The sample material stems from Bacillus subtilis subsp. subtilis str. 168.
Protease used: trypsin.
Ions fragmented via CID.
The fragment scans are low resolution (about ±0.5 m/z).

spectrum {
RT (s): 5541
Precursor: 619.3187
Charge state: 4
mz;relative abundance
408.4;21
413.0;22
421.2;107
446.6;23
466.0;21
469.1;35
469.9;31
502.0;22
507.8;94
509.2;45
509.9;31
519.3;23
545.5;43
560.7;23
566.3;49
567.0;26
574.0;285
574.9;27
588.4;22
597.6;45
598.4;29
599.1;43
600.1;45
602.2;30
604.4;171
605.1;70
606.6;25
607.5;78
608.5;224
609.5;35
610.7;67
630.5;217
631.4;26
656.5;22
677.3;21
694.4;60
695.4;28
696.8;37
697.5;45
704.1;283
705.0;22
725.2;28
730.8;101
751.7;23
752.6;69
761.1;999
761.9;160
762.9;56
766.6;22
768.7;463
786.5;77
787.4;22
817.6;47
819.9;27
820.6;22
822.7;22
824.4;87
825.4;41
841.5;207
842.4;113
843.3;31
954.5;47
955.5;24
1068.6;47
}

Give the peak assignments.
421.2 b7++ | 507.8 y12+++ | 574.0 y9++ | 608.5 b10++ | 630.5 y10++ | 694.4 b6 | 695.4 b6 isotope | 704.1 y11++ | 730.8 y18+++ | 761.1 y12++ | 768.7 y19+++ | 824.4 b7-NH3 | 825.4 b7-NH3 isotope | 841.5 b7 | 842.4 b7 isotope | 954.5 b8 | 955.5 b8 isotope | 1068.6 b9

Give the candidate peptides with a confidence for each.
[Carbamyl]-QITHGNFINFLESENREVRK [0.85]

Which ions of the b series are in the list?
b6, b7, b8, b9 and b10.

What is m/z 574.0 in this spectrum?
m/z 574.0: y9++, the last 9 residues (ESENREVRK), charge 2+.

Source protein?
Oligopeptidase PepF (pepF, O31605), residues 262 to 281.